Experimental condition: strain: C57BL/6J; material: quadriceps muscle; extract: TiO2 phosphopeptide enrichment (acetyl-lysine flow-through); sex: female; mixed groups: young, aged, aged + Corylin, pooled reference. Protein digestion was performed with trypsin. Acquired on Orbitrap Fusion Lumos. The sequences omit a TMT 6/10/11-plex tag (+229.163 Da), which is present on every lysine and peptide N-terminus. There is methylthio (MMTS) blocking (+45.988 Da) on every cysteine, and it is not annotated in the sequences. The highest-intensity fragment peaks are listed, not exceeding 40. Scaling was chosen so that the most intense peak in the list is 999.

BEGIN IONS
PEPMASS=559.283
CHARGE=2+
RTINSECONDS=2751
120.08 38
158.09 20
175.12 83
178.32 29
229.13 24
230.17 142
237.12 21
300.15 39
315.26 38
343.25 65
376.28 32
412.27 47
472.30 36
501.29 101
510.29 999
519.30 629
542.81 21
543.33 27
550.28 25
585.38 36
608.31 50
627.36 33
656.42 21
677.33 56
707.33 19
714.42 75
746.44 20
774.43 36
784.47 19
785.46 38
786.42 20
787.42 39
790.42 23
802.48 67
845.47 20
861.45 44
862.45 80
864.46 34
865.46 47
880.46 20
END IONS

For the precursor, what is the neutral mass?
Subtract 1.00728 from the m/z and multiply the result by 2: 1116.551 Da.

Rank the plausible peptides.
* LS(+79.97)AGSFAR | firm

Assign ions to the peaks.
120.08  immonium F
158.09  y1-NH3
175.12  y1
229.13  y2-NH3
230.17  whole tag
315.26  a1
343.25  b1
412.27  b2-H3PO4
510.29  p-H3PO4²⁺
550.28  p-H2O²⁺
608.31  y6
627.36  b5-H3PO4
677.33  y7-H3PO4
707.33  b5-H2O
774.43  b6-H3PO4
845.47  b7-H3PO4

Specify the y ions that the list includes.
y1 and y6.

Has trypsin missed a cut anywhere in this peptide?
No missed sites.